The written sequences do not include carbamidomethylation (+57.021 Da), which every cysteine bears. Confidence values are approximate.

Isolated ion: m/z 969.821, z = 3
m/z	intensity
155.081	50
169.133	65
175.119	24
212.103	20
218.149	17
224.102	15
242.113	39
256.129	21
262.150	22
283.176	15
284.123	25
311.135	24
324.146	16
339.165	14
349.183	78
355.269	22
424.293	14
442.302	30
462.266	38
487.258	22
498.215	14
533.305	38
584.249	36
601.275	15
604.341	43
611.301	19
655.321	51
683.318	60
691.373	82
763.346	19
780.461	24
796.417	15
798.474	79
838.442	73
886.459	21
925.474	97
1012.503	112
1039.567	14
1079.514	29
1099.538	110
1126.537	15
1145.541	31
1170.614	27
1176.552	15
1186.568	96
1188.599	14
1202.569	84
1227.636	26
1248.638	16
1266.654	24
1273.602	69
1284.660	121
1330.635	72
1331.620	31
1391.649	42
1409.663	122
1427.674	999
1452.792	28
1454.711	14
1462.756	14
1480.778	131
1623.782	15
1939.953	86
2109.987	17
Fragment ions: int(PG) 155.08, b(3)-H2O++ 169.13, y(1)+ 175.12, int(GGP) 212.10, int(PGS-H2O) 224.10, int(PGS) 242.11, int(SPA) 256.13, y(2)+ 262.15, y(3)+ 349.18, b(3)+ 355.27, b(4)-H2O+ 424.29, b(4)+ 442.30, y(4)+ 462.27, y(5)+ 533.31, y(6)+ 604.34, y(7)+ 691.37, b(8)-H2O+ 780.46, b(8)+ 798.47, y(8)+ 838.44, y(9)+ 925.47, y(10)+ 1012.50, b(11)+ 1039.57, y(11)+ 1099.54, b(12)+ 1170.61, y(26)-NH3++ 1176.55, y(12)+ 1186.57, b(13)+ 1227.64, b(14)-H2O+ 1266.65, y(13)+ 1273.60, b(14)+ 1284.66, y(15)-H2O+ 1409.66, y(15)+ 1427.67, a(16)+ 1452.79, b(16)-H2O+ 1462.76, b(16)+ 1480.78, y(17)+ 1623.78, y(23)+ 2109.99
Proposed sequence: KLISPASTPGSMGGPVPGSSSSSFSAAISSR (prob. 99%)
Mods: none; Calculated mass: 2906.4444 Da; Explained intensity: 77%; Backbone bonds with an ion: 21 of 30; Neutral mass: 2906.441 Da

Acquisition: In terms of species, the sample is from Cricetulus griseus. Recorded for this sample: strain: CHO cells; material: cells; extract: membrane fraction. Proteins were proteolysed with trypsin. Run on Q Exactive HF. Processing: isotope clusters collapsed and converted to charge 1; other peaks left as measured.